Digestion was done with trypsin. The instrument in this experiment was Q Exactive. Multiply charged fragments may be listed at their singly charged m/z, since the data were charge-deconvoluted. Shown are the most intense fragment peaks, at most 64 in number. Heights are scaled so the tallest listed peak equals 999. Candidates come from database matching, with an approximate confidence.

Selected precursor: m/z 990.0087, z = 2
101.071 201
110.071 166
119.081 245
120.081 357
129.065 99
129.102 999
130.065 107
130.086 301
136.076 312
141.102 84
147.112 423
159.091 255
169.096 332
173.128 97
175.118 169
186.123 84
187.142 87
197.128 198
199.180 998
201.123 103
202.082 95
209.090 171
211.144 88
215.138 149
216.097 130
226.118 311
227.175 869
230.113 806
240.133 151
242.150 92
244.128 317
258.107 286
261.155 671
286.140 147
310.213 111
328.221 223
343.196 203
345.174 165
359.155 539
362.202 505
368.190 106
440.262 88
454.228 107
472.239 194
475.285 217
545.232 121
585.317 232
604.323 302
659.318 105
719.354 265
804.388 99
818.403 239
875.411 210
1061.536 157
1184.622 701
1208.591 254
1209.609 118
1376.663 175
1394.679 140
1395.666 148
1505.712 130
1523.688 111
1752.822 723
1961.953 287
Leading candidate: ILTQEWFDKVDELTNK (confidence 99%)
Precursor error: -1.0 ppm
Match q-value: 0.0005
Residues whose order the peaks leave open: Q4-E5, W6-F7, D8-V10
Ion assignments: 129.102 is y1-H2O, 199.180 is a2, 227.175 is b2, 230.113 is int TQ, 1752.822 is y14, 261.155 is y2, 359.155 is int TQE, 362.202 is y3, 147.112 is y1, 120.081 is immonium F, 244.128 is y2-NH3, 604.323 is y5, 130.086 is y1-NH3, 258.107 is int QE, 719.354 is y6, 159.091 is immonium W, 585.317 is b5, 328.221 is b3, 475.285 is y4, 343.196 is int LTQ, 101.071 is immonium Q, 197.128 is int LT-H2O, 472.239 is int LTQE, 1376.663 is y11-H2O, 345.174 is y3-NH3, 1061.536 is y9, 215.138 is int LT, 1394.679 is y11, 216.097 is int TN, 1505.712 is y12-H2O, 545.232 is int TQEW, 310.213 is b3-H2O, 187.142 is int LT-CO